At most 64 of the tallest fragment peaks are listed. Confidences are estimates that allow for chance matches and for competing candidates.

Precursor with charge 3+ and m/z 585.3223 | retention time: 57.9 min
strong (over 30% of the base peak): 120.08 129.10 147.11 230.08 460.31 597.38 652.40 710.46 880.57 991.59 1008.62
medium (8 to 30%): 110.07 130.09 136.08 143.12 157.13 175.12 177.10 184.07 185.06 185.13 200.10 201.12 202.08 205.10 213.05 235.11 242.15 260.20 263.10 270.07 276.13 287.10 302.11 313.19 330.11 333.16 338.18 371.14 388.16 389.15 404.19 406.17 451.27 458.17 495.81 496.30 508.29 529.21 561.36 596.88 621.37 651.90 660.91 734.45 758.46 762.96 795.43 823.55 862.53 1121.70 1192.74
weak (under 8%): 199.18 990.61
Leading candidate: NDGFQALQGIIHSILK
Conf.: confident, 99%
Mods: none; Elemental formula: C79H128N22O23; Error: -4.1 ppm; Protein: Anthrax toxin receptor 1 (ANTXR1, Q9H6X2); Residues: 202-217; Precursor neutral mass: 1752.945 Da; Residues whose order the peaks leave open: N1-D2, S13-I14
Fragment annotation: 110.07 is H immonium, 120.08 is F immonium, 129.10 is y1-H2O, 130.09 is y1-NH3, 147.11 is y1, 157.13 is int. AL-CO, 177.10 is int. GF-CO, 185.13 is int. AL, 200.10 is int. QA, 201.12 is int. SI, 202.08 is a2, 205.10 is int. GF, 213.05 is b2-NH3, 230.08 is b2, 242.15 is int. LQ, 260.20 is y2, 270.07 is b3-NH3, 276.13 is int. FQ, 287.10 is b3, 313.19 is int. QAL, 333.16 is int. GFQ, 338.18 is int. IHS, 404.19 is int. GFQA, 451.27 is int. IIHS, 460.31 is y4, 495.81 is y9-H2O++, 496.30 is y9-NH3++, 561.36 is y10++, 596.88 is y11++, 597.38 is y5, 651.90 is y12-H2O++, 652.40 is y12-NH3++, 660.91 is y12++, 710.46 is y6, 762.96 is y14++, 795.43 is b15-H2O++, 823.55 is y7, 880.57 is y8, 990.61 is y9-H2O, 991.59 is y9-NH3, 1008.62 is y9, 1121.70 is y10, 1192.74 is y11

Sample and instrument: Source species: Homo sapiens. Ions fragmented via HCD.